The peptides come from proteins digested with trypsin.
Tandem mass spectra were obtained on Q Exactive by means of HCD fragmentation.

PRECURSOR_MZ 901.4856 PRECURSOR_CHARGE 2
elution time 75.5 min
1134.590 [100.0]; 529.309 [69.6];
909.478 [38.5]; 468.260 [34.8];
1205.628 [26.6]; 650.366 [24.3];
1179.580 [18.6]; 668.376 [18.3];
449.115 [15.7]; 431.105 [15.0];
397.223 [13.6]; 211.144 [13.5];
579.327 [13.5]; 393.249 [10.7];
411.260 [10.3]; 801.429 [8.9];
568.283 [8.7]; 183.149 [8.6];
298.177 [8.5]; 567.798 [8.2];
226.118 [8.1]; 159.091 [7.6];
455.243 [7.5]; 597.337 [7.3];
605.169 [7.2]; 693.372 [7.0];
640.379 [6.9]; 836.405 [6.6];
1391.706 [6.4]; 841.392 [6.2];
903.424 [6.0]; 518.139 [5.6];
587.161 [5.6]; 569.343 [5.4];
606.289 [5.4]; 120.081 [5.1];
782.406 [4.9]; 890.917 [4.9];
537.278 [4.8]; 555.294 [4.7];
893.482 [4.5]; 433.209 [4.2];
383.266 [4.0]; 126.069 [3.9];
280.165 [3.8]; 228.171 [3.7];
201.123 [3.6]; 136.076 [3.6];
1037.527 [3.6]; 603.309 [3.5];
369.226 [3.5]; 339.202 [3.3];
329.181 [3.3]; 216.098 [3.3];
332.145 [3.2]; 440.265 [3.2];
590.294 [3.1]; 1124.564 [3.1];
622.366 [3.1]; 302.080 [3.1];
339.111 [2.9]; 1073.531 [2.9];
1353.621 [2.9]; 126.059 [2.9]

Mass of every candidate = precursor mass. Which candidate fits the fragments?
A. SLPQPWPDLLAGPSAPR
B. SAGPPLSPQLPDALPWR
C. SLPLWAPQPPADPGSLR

The answer is SLPLWAPQPPADPGSLR, option C.

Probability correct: 99%
Annotation: 159.091 -> immonium W | 183.149 -> LP-CO internal | 201.123 -> b2 | 211.144 -> LP internal | 226.118 -> PQ internal | 280.165 -> b3-H2O | 298.177 -> b3 | 383.266 -> a4 | 393.249 -> b4-H2O | 397.223 -> PLW internal | 411.260 -> b4 | 455.243 -> y9++ | 468.260 -> PLWA internal | 529.309 -> y5 | 567.798 -> y11++ | 569.343 -> a5 | 579.327 -> b5-H2O | 597.337 -> b5 | 606.289 -> PQPPAD internal | 640.379 -> a6 | 650.366 -> b6-H2O | 668.376 -> b6 | 693.372 -> PLWAPQ internal | 801.429 -> y15++ | 893.482 -> b8 | 909.478 -> y9 | 1037.527 -> y10 | 1134.590 -> y11 | 1205.628 -> y12 | 1391.706 -> y13